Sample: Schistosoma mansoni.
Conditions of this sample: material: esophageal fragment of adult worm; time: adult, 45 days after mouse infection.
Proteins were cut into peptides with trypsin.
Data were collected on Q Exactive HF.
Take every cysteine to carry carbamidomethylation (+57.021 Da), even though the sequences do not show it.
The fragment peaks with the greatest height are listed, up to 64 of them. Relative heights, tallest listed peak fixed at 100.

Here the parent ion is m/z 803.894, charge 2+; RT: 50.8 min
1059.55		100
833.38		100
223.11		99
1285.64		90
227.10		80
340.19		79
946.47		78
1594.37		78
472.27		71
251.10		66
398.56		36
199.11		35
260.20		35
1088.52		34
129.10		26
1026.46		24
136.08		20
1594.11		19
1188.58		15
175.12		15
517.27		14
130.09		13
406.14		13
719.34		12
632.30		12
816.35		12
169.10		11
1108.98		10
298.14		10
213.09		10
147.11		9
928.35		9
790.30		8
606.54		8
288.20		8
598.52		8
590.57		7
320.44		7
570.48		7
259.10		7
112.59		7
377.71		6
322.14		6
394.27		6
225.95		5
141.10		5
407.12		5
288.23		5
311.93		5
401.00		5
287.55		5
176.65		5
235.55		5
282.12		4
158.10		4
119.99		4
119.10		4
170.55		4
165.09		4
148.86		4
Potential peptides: {"SYAPELINSCPDIK": "very high, 99%"}
Calculated mass: 1605.7709 Da
Backbone bonds with an ion: 11 of 13
Order not fixed by the main ion series: S1-Y2, P11-D12
Fragment ions: 129.10 = y1-H2O; 130.09 = y1-NH3; 136.08 = imm(Y); 141.10 = int AP-CO; 147.11 = y1; 169.10 = int AP; 199.11 = int PE-CO; 213.09 = int PD; 223.11 = a2; 227.10 = int PE; 251.10 = b2; 260.20 = y2; 298.14 = int APE; 322.14 = b3; 340.19 = int PEL; 472.27 = y4; 632.30 = y5; 719.34 = y6; 816.35 = y7-NH3; 833.38 = y7; 946.47 = y8; 1059.55 = y9; 1188.58 = y10; 1285.64 = y11